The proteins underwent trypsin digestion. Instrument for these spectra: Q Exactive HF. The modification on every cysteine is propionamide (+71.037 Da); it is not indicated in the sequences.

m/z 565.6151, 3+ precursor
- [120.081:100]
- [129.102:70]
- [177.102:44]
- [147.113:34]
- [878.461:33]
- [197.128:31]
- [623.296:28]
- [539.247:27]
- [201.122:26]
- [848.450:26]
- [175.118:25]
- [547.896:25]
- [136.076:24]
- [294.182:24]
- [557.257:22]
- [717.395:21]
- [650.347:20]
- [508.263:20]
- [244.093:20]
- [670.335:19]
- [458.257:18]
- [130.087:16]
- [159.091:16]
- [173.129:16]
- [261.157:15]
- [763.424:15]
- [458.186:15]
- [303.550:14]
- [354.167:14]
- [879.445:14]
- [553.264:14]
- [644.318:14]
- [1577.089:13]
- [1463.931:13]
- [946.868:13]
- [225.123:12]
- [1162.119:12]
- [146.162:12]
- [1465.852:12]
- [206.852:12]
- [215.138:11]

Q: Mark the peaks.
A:
y1	147.113
y2	294.182
y5	650.347
y6	763.424
y7	878.461
b5	557.257
b6	670.335
y1-H2O	129.102
y1-NH3	130.087
b2-NH3	225.123
b3-NH3	354.167
b5-H2O	539.247
F immonium	120.081

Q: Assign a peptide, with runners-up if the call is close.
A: QLEADIM[+15.9949]DINEIFK
Certainty: 99%

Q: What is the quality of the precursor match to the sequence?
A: Error in ppm: +0.1 (calculated m/z 565.6150).

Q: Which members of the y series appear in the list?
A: y1, y2, y5, y6 and y7.